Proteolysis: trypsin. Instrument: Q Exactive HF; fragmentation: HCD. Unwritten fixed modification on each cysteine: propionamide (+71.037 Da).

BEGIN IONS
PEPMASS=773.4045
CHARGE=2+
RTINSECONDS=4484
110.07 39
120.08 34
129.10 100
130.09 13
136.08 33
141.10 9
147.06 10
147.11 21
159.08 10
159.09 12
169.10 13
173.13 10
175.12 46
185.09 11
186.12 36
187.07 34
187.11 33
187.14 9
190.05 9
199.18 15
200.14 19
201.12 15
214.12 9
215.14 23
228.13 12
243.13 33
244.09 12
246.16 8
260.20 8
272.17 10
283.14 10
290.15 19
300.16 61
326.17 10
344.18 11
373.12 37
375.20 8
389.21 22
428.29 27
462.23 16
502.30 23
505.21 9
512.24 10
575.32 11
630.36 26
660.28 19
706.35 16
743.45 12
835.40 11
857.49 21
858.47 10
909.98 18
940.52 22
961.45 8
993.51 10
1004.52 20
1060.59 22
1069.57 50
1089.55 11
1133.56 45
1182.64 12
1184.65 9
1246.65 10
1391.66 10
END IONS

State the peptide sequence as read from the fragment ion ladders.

The precursor is at m/z 773.4045, its charge is 2+, and its neutral mass is 1544.794 Da.

y ions: C-terminus first, starting mass water plus a proton (19.018):
y1 175.12: +156.10 = R
y2 290.15: +115.03 = D
y3 389.21: +99.06 = V
y4 502.30: +113.09 = L/I
y5 630.36: +128.06 = Q
y7 857.49: +227.13 = possibly A + R, or L/I + N, or Q + V (order not shown)
y8 1004.52: +147.03 = M(+15.99)
y9 1133.56: +129.04 = E
y10 1246.65: +113.09 = L/I
What remains between the final y ion and the whole peptide (MH+)? 299.15 = possibly L/I + W (order not shown)

b series, read from the N-terminus, starting from a proton (1.007):
b ion 187.07: +186.06 = possibly W, or A + D, or E + G (order not shown)
b ion 300.16: +113.09 = L/I

Result: <186.06>LLEM[+15.9949]<227.13>QLVDR, incomplete where a mass is shown. I and L are not distinguished.

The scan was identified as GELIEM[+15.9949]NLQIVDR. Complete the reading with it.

186.06: GE, 186.064 by calculation
227.13: NL, 227.127 by calculation
Peptide mass: 1544.787 Da (calculated).

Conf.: secure
Fragment annotation:
ion	m/z
a2+	159.08
y1+	175.12
b2+	187.07
y2+	290.15
b3+	300.16
y3+	389.21
y4+	502.30
y5+	630.36
y7+	857.49
y8-CH4SO+	940.52
y8+	1004.52
y9-CH4SO+	1069.57
y9+	1133.56
y10+	1246.65